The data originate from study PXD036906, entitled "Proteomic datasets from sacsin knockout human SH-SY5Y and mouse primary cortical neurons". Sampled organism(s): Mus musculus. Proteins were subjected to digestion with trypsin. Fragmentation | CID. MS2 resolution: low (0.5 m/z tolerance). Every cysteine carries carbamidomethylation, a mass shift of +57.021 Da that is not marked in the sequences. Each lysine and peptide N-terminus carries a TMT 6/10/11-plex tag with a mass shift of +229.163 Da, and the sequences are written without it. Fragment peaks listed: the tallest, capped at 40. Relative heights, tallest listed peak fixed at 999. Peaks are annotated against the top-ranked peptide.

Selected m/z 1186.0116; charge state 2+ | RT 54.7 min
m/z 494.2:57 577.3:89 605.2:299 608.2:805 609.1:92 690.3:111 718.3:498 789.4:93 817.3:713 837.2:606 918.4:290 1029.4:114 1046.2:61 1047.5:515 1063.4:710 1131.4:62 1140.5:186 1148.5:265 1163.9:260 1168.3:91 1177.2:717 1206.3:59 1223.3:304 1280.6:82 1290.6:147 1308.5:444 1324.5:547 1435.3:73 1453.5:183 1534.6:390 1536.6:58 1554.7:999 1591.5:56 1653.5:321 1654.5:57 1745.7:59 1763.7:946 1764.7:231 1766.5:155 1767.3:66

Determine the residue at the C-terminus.
Arginine, symbol R.

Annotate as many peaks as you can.
608.2 is y5+, 837.2 is y8+, 1063.4 is y10+, 1223.3 is y11+, 1324.5 is y12+, 1453.5 is y13+, 1554.7 is y14+, 1653.5 is y15+, 1766.5 is y16+, 605.2 is b3+, 718.3 is b4+, 817.3 is b5+, 918.4 is b6+, 1047.5 is b7+, 1148.5 is b8+, 1308.5 is b9+, 1534.6 is b11+, 1591.5 is b12+, 1763.7 is b14+, 1046.2 is y10-NH3+, 1206.3 is y11-NH3+, 1435.3 is y13-H2O+, 1536.6 is y14-H2O+, 1029.4 is b7-H2O+, 1131.4 is b8-NH3+, 1290.6 is b9-H2O+, 1745.7 is b14-H2O+, 577.3 is a3+, 690.3 is a4+, 789.4 is a5+, 1280.6 is a9+, 1177.2 is parent-H2O++, 609.1 is y5+ isotope, 1654.5 is y15+ isotope, 1764.7 is b14+ isotope

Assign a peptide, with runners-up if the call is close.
{"SCQLVTETCPEGGDCGESR": "high, 99%"}

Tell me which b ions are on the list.
b3, b4, b5, b6, b7, b8, b9, b11, b12 and b14.

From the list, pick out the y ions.
y5, y8, y10, y11, y12, y13, y14, y15 and y16.